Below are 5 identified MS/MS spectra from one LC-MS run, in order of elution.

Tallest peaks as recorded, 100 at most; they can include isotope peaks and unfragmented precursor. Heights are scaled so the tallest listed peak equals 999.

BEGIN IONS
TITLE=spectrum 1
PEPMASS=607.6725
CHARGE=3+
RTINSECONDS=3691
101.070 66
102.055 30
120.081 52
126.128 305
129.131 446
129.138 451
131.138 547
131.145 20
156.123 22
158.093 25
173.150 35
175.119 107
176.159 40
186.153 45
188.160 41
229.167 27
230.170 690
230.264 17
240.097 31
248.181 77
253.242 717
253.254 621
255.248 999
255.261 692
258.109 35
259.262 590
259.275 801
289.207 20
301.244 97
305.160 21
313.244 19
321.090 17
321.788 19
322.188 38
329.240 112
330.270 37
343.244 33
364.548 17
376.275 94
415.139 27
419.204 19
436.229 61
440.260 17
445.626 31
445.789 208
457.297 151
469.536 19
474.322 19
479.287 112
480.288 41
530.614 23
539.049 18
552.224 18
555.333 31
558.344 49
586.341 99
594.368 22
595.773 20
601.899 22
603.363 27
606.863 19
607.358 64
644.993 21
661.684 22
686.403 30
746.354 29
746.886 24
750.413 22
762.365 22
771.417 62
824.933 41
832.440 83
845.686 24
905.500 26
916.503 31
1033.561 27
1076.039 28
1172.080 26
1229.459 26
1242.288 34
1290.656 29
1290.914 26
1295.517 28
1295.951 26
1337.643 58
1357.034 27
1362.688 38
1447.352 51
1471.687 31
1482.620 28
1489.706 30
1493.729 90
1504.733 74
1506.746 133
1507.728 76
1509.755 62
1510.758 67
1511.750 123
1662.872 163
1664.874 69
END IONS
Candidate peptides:
1. [+229.1629]-VQEQGQK[+229.1629]ENFR (0.90)
Error: +0.6 ppm
Taxon: Mytilus galloprovincialis
Peaks accounted for: 230.170 whole tag; 131.138 tag reporter; 129.138 tag reporter; 129.131 tag reporter; 126.128 tag reporter; 457.297 b(2); 329.240 b(1); 175.119 y(1); 586.341 b(3); 301.244 a(1); 101.070 Imm-Q; 771.417 b(5); 436.229 y(3); 120.081 Imm-F; 558.344 a(3); 322.188 y(2); 102.055 Imm-E; 1033.561 y(6)-NH3; 905.500 y(5)-NH3; 158.093 y(1)-NH3; 746.886 y(10)^2; 750.413 b(9)^2; 305.160 y(2)-NH3; 131.145 tag reporter; 419.204 y(3)-NH3

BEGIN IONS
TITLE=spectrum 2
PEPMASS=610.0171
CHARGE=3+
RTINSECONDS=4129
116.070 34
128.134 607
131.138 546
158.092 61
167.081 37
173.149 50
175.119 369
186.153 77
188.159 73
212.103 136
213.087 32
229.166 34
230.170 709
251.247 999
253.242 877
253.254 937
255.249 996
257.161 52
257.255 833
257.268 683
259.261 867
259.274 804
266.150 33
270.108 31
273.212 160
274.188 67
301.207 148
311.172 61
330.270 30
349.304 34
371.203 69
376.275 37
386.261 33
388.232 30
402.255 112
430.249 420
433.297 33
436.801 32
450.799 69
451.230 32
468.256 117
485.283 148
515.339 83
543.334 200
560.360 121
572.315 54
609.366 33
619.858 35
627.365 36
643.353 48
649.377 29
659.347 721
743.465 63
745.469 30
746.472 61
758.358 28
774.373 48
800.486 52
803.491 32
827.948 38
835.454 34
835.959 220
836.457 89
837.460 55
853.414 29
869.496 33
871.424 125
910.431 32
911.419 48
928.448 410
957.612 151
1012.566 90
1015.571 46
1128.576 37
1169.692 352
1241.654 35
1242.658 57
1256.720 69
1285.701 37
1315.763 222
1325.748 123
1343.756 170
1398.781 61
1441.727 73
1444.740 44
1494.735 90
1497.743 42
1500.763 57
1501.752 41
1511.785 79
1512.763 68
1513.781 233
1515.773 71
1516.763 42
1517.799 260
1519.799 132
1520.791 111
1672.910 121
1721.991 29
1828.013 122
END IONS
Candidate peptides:
1. [+229.1629]-AEIK[+229.1629]GPDSSPNVR (0.99)
Error: +2.1 ppm
Taxon: Mytilus galloprovincialis
Peaks accounted for: 659.347 y(6); 230.170 whole tag; 128.134 tag reporter; 131.138 tag reporter; 430.249 b(2); 928.448 y(9); 175.119 y(1); 1169.692 b(7); 1315.763 a(9); 543.334 b(3); 1343.756 b(9); 273.212 a(1); 957.612 b(5); 301.207 b(1); 485.283 y(4); 871.424 y(8); 1325.748 b(9)-H2O; 468.256 y(4)-NH3; 402.255 a(2); 515.339 a(3); 450.799 b(4)^2; 371.203 y(3)-NH3; 1256.720 b(8); 274.188 y(2); 158.092 y(1)-NH3; 311.172 internal PNV; 1398.781 y(11); 572.315 y(5); 257.161 y(2)-NH3; 911.419 y(9)-NH3; 774.373 y(7); 643.353 y(10)^2; 1285.701 y(10); 627.365 internal K[+229.1629]GPD; 619.858 b(8)-H2O^2; 910.431 y(9)-H2O; 270.108 internal GPD; 388.232 y(3); 853.414 y(8)-H2O

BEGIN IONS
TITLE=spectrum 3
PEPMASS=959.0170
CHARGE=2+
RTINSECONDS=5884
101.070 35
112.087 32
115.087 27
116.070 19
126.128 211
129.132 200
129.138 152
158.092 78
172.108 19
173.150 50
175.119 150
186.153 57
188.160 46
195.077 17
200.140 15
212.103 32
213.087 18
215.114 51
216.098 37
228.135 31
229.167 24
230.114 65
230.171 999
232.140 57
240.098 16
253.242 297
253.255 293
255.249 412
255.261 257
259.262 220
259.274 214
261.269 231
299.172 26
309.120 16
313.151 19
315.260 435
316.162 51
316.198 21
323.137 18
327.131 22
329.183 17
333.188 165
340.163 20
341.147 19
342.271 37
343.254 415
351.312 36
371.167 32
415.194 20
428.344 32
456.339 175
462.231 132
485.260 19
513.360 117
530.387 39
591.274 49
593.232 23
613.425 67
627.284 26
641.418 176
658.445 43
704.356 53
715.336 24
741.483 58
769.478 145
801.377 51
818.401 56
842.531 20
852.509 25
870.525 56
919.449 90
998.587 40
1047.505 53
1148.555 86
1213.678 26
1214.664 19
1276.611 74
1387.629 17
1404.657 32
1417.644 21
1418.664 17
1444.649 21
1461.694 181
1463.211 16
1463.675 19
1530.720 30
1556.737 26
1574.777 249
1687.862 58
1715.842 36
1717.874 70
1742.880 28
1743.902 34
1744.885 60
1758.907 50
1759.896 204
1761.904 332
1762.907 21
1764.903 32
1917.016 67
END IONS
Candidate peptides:
1. [+229.1629]-ILGQQTQTNLEETGR (0.99)
Error: +1.5 ppm
Taxon: Mytilus galloprovincialis
Peaks accounted for: 230.171 whole tag; 315.260 a(1); 343.254 b(1); 1574.777 y(14); 126.128 tag reporter; 129.132 tag reporter; 1461.694 y(13); 641.418 b(4); 456.339 b(2); 333.188 y(3); 129.138 tag reporter; 175.119 y(1); 769.478 b(5); 462.231 y(4); 513.360 b(3); 919.449 y(8); 1148.555 y(10); 158.092 y(1)-NH3; 1276.611 y(11); 613.425 a(4); 1917.016 p; 741.483 a(5); 232.140 y(2); 870.525 b(6); 818.401 y(7); 704.356 y(6); 1047.505 y(9); 215.114 y(2)-NH3; 801.377 y(7)-NH3; 316.162 y(3)-NH3; 591.274 y(5); 998.587 b(7); 101.070 Imm-Q; 428.344 a(2); 112.087 Imm-R-NH3; 1213.678 b(9); 299.172 internal LGQ; 852.509 b(6)-H2O; 415.194 internal GQQT; 842.531 a(6); 329.183 internal TNL

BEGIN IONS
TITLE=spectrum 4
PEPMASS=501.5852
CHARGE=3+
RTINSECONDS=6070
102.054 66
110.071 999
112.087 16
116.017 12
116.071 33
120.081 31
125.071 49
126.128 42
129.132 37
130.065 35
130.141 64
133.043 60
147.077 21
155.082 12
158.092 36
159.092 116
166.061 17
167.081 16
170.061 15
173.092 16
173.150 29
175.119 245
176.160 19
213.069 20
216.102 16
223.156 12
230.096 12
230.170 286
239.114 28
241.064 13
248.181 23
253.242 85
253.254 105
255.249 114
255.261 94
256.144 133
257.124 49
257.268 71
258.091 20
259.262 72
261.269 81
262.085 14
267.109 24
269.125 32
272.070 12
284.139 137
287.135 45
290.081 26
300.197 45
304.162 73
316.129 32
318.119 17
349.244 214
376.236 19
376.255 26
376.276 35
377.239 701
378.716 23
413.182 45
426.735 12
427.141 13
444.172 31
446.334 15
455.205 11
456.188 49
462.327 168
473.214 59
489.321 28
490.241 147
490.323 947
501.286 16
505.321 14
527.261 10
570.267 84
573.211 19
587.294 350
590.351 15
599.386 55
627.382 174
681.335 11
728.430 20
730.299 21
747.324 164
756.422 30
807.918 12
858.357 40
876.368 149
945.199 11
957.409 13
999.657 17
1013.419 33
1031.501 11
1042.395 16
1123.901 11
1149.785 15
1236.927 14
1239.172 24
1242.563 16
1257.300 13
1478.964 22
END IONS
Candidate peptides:
1. [+229.1629]-FLHEC[+57.0215]PWER (0.99)
Error: -0.1 ppm
Taxon: Mytilus galloprovincialis
Peaks accounted for: 110.071 Imm-H; 490.323 b(2); 377.239 b(1); 587.294 y(4); 230.170 whole tag; 175.119 y(1); 349.244 a(1); 627.382 b(3); 462.327 a(2); 747.324 y(5); 876.368 y(6); 490.241 y(3); 284.139 internal PW; 256.144 internal PW-CO; 159.092 Imm-W; 570.267 y(4)-NH3; 304.162 y(2); 102.054 Imm-E; 130.141 tag reporter; 133.043 Imm-C(cam); 473.214 y(3)-NH3; 599.386 a(3); 287.135 y(2)-NH3; 413.182 internal PWE; 126.128 tag reporter; 858.357 y(6)-H2O; 129.132 tag reporter; 158.092 y(1)-NH3; 1013.419 y(7); 316.129 internal WE; 444.172 internal C[+57.0215]PW; 120.081 Imm-F; 756.422 b(4); 239.114 internal HE-CO; 290.081 internal EC[+57.0215]; 267.109 internal HE; 378.716 b(4)^2; 730.299 y(5)-NH3; 728.430 a(4); 258.091 internal C[+57.0215]P; 573.211 internal EC[+57.0215]PW; 112.087 Imm-R-NH3; 262.085 internal EC[+57.0215]-CO; 427.141 internal HEC[+57.0215]; 272.070 internal EC[+57.0215]-H2O; 230.096 internal C[+57.0215]P-CO

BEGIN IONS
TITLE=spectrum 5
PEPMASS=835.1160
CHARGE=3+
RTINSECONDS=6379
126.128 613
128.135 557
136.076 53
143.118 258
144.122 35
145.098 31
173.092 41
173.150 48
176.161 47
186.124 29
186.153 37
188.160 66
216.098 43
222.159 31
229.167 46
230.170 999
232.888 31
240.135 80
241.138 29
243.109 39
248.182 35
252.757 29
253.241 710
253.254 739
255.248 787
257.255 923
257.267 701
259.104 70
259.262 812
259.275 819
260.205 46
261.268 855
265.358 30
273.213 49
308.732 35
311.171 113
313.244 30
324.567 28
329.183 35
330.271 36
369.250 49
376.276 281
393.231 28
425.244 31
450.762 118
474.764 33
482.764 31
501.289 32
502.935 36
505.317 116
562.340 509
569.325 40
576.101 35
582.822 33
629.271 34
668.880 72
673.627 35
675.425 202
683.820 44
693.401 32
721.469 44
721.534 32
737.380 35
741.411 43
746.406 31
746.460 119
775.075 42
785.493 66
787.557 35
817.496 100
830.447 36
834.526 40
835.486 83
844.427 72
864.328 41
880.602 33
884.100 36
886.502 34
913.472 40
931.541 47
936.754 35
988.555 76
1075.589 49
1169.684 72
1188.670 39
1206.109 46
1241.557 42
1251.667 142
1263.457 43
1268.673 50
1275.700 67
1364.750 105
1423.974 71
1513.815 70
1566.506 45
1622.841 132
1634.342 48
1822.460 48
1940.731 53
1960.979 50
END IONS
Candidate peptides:
1. [+229.1629]-M[+15.9949]K[+229.1629]DDTYSLSGNAAIGEK[+229.1629] (0.90)
Error: +0.7 ppm
Taxon: Mytilus galloprovincialis
Peaks accounted for: 230.170 whole tag; 126.128 tag reporter; 128.135 tag reporter; 562.340 y(3); 376.276 y(1); 675.425 y(4); 1251.667 b(7)-CH4SO; 1622.841 b(11)-CH4SO; 746.460 y(5); 505.317 y(2); 1364.750 b(8)-CH4SO; 817.496 y(6); 988.555 y(8); 1275.700 y(11); 785.493 b(3)-CH4SO; 136.076 Imm-Y; 1075.589 y(9); 931.541 y(7); 1188.670 y(10); 425.244 b(3)^2; 482.764 b(4)^2

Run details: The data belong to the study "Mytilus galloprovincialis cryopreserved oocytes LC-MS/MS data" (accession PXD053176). Organism: Mytilus galloprovincialis. Recorded for this sample: material: oocytes; multiplexed conditions: seawater control, DMSO 1.5 M, ethylene glycol 1.5 M, each cryoprotectant with flash freezing or monitored slow freezing; fraction: 4. Peptides were generated by digestion with trypsin. Which instrument? LTQ Orbitrap Elite.